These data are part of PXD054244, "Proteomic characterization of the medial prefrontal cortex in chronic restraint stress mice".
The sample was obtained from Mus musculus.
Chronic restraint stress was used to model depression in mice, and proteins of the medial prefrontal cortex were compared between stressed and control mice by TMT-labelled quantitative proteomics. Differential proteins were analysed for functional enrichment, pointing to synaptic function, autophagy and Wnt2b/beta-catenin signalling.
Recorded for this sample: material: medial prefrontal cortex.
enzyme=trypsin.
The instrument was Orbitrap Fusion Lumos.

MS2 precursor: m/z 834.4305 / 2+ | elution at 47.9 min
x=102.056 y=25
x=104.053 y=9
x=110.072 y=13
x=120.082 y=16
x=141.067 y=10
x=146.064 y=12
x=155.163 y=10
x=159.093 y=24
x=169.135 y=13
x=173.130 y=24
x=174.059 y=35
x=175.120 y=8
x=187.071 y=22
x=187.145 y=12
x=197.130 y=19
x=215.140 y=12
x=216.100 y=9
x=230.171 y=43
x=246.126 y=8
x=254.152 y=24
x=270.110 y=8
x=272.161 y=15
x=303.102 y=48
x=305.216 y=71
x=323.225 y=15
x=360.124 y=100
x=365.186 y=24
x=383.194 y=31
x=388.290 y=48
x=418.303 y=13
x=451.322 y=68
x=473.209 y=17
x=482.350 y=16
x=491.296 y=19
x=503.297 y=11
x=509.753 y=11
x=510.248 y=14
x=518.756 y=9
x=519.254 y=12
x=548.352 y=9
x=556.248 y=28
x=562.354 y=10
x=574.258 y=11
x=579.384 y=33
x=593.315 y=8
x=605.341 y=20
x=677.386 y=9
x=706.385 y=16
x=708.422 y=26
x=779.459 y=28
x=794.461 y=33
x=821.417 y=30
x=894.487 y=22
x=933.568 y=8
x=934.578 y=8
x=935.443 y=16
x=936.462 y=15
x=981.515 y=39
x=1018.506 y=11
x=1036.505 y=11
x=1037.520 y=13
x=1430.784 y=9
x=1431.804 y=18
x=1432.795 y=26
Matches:
1) (ac)-MEGLTLSDAEQK(tmtpro), 99%
Chemical formula: C64[13C]7H119N15[15N]2O26S
Calculated monoisotopic mass: 1666.8408 Da
Backbone bonds with an ion: 11 of 11
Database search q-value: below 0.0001
Protein match: RalBP1-associated Eps domain-containing protein 1 (Reps1, O54916)
Residues: 1-12
Precursor neutral mass: 1666.846 Da
Residues the ladder does not order: none
Matched peaks: 102.06 -> imm E; 104.05 -> imm M; 146.06 -> a1; 174.06 -> b1; 254.15 -> int GLT-H2O; 272.16 -> int GLT; 303.10 -> b2; 305.22 -> tag ion; 360.12 -> b3; 451.32 -> y1; 473.21 -> b4; 556.25 -> b5-H2O; 562.35 -> y2-NH3; 574.26 -> b5; 579.38 -> y2; 708.42 -> y3; 779.46 -> y4; 894.49 -> y5; 981.52 -> y6